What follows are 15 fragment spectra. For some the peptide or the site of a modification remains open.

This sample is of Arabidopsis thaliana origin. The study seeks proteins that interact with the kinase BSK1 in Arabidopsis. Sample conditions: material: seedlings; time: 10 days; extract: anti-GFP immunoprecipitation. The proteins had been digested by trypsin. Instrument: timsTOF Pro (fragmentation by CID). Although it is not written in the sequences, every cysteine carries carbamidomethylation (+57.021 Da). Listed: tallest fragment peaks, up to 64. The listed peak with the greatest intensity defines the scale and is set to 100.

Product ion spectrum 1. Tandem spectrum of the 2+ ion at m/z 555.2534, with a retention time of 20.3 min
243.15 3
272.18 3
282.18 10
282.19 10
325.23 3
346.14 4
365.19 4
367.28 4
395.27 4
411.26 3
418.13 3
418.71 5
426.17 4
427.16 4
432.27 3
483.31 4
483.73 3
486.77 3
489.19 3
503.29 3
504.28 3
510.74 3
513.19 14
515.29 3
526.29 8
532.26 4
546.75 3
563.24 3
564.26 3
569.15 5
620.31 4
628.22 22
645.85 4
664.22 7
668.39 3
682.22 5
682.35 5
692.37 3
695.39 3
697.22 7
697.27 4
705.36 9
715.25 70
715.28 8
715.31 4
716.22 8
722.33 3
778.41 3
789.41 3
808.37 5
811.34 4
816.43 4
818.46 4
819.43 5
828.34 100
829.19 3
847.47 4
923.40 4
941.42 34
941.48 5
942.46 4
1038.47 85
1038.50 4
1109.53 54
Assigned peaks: no ion series assigned
Interpretation: no reliable match

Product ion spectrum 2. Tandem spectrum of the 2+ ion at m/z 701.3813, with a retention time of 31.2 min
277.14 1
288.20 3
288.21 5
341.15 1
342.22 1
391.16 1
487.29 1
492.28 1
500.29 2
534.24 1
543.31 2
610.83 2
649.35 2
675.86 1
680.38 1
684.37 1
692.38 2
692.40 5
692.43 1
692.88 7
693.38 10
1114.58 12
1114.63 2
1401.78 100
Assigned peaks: no ion series assigned
Interpretation: unidentified

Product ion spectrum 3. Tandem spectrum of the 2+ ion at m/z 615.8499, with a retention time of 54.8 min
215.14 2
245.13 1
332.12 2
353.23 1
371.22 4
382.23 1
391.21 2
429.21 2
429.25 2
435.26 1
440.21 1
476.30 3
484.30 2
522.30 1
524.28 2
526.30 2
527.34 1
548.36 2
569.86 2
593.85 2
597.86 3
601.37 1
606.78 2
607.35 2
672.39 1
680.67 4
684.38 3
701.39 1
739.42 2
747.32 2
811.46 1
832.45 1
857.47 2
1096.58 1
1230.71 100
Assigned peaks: no ion series assigned
Interpretation: none found

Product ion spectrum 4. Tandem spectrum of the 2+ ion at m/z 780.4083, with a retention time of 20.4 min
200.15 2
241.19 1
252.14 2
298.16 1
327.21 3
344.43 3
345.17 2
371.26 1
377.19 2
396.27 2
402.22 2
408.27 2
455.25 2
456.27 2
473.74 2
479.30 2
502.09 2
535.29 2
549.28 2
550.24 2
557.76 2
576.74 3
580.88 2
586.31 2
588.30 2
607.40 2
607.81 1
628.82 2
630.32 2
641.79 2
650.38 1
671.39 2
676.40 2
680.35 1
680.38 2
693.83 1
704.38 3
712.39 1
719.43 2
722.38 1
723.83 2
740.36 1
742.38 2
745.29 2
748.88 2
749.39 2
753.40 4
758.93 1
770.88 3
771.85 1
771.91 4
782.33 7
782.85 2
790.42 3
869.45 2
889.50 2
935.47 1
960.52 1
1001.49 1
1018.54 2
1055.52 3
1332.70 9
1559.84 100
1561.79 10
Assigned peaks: y7 = 790.42; y8 +V = 889.50; y9 +E = 1018.54; y12 +SNL = 1332.70; y9-NH3 = 1001.49; precursor-NH3++ = 771.91
Interpretation: NLSNLEVNKNGTTR (0.50)

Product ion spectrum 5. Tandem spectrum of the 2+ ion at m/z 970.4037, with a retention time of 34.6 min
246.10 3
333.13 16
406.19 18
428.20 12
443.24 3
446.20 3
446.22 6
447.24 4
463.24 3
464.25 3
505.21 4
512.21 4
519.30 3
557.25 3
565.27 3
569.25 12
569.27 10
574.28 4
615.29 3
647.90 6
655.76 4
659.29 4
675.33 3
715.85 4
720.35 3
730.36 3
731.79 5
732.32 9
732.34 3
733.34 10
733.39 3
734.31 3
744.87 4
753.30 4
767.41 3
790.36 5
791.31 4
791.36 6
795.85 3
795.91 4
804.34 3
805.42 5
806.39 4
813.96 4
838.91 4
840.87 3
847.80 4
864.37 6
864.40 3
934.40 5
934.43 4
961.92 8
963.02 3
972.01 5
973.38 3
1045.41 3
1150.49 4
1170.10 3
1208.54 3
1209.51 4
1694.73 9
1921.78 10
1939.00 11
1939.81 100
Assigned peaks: no ion series assigned
Interpretation: not identified

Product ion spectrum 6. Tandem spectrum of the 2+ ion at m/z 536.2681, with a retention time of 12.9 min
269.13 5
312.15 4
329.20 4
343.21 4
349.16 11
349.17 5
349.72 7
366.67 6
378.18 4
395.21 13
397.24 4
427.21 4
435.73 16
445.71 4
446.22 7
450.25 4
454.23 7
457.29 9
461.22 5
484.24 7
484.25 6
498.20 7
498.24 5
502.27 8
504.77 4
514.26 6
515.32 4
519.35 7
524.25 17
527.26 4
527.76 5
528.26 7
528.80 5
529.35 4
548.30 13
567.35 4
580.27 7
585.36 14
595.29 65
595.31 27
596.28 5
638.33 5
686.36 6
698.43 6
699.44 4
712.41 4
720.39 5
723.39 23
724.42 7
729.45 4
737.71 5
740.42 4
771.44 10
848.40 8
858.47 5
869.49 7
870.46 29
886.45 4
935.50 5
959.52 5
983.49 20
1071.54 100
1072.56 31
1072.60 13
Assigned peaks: y3 +YGR = 395.21; y4 +E = 524.25; y5 +A = 595.29; y6 +K = 723.39; y7 +F = 870.46; y7++ = 435.73; b3 +SNF = 349.16; y3-NH3 = 378.18; y7-NH3++ = 427.21; y8-NH3++ = 484.24; precursor-H2O++ = 527.26; precursor-NH3++ = 527.76; precursor = 1071.54
Interpretation: SNFKAEYGR (0.90)

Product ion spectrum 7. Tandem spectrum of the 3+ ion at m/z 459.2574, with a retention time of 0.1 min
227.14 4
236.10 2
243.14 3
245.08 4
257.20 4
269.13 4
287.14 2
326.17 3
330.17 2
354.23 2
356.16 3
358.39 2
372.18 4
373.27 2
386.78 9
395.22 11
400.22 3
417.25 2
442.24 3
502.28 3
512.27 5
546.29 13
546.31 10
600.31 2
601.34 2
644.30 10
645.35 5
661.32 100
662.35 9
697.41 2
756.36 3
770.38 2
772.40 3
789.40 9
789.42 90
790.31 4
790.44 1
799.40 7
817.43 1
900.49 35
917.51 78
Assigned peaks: no ion series assigned
Interpretation: not identified

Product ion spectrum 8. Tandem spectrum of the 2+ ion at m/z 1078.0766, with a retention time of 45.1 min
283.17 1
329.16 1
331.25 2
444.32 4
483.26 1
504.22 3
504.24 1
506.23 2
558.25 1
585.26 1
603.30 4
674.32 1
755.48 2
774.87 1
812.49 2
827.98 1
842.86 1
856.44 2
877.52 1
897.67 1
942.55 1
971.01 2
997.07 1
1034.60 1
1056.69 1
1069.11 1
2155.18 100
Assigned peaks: no ion series assigned
Interpretation: not identified

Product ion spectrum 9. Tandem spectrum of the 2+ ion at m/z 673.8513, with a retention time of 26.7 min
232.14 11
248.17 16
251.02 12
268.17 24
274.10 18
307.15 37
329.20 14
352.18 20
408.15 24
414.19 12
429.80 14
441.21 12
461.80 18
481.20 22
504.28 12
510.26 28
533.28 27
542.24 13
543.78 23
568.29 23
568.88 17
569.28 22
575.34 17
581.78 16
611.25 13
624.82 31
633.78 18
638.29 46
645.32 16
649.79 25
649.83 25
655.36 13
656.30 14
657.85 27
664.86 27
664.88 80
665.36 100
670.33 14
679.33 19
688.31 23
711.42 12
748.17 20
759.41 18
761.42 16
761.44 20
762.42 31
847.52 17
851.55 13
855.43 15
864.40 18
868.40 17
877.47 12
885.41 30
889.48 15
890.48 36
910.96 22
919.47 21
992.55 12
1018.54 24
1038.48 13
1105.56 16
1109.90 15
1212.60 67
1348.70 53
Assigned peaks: y2 +GR = 232.14; y7 = 761.42; y9 +GA = 889.48; y11 +SE = 1105.56; precursor-H2O++ = 664.86
Interpretation: QLSEGASVETIGR (0.50)

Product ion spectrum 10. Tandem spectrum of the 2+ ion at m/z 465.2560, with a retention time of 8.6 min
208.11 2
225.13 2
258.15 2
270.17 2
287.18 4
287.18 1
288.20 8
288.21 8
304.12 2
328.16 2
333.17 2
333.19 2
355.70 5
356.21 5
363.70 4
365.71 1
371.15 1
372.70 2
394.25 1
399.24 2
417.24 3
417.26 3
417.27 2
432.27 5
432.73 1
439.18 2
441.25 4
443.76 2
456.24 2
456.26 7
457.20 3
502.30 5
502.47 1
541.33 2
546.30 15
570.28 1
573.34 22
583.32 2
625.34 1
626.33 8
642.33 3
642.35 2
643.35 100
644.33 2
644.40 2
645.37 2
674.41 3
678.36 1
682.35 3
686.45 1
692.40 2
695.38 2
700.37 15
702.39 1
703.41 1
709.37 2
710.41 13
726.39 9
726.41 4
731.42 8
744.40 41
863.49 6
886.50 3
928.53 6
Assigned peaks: y2 +IR = 288.21; y4 +EE = 546.30; y5 +P = 643.35; y6 +T = 744.40; y6++ = 372.70; b3 +GKT = 287.18; b6 +PEE = 642.33; y3-H2O = 399.24; y5-H2O = 625.34; y5-NH3 = 626.33; y6-H2O = 726.39; y6-H2O++ = 363.70; precursor-H2O++ = 456.26; TPEE internal = 457.20
Interpretation: GKTPEEIR (0.95)

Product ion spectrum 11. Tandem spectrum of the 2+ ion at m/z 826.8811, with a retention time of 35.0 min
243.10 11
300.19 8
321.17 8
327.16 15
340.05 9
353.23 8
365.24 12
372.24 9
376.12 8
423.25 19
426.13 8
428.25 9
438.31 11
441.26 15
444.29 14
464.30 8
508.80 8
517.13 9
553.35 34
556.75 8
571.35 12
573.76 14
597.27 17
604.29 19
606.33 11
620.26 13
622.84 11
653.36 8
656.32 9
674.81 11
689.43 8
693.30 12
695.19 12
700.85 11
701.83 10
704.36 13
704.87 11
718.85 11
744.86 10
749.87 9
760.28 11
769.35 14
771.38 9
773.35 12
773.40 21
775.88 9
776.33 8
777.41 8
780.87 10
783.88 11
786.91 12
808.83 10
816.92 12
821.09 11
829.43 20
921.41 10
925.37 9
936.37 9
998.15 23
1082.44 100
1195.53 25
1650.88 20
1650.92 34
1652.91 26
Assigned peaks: no ion series assigned
Interpretation: no peptide assigned

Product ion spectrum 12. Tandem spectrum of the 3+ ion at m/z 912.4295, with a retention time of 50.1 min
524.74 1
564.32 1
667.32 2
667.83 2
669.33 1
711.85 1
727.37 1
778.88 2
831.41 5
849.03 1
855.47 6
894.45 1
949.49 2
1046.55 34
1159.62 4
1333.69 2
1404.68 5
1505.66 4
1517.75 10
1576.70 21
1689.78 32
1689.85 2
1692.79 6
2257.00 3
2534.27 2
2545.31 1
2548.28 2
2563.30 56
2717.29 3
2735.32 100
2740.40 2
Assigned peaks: no ion series assigned
Interpretation: unknown

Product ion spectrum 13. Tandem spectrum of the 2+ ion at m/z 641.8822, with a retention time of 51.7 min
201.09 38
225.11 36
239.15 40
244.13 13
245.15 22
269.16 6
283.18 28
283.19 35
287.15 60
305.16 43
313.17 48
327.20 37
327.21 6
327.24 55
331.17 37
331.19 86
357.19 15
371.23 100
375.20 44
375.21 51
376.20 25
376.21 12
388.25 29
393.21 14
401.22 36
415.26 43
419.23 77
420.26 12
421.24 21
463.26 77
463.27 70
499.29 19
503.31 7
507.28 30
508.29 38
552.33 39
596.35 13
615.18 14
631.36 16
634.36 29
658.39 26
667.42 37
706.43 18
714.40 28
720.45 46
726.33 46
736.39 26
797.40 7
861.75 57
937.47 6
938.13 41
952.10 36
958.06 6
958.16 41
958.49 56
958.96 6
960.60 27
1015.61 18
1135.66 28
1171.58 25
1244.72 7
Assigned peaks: no ion series assigned
Interpretation: no reliable match

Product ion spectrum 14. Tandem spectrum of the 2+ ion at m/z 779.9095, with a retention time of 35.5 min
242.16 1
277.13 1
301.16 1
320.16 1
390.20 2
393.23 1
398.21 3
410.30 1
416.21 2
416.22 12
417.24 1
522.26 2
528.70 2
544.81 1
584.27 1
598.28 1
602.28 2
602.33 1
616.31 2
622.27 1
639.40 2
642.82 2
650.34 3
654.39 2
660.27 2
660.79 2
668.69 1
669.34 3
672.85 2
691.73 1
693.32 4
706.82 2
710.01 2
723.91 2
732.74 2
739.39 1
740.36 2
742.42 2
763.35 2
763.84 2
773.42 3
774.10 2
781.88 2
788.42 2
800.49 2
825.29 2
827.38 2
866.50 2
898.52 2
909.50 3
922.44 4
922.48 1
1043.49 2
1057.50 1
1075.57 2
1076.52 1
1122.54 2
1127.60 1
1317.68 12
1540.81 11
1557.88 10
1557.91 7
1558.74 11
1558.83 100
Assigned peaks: no ion series assigned
Interpretation: unidentified

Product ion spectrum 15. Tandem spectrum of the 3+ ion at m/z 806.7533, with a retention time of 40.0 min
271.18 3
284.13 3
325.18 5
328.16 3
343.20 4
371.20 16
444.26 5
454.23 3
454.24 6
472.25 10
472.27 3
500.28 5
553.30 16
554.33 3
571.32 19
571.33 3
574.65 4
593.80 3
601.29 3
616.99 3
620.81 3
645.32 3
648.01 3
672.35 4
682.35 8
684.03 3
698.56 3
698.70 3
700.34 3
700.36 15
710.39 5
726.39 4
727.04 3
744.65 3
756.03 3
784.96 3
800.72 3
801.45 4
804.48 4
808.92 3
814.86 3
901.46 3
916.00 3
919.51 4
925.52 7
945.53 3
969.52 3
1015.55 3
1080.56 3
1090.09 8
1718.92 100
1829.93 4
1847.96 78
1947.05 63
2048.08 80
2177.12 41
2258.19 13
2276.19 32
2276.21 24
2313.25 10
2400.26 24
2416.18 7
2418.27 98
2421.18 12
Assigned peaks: no ion series assigned
Interpretation: none found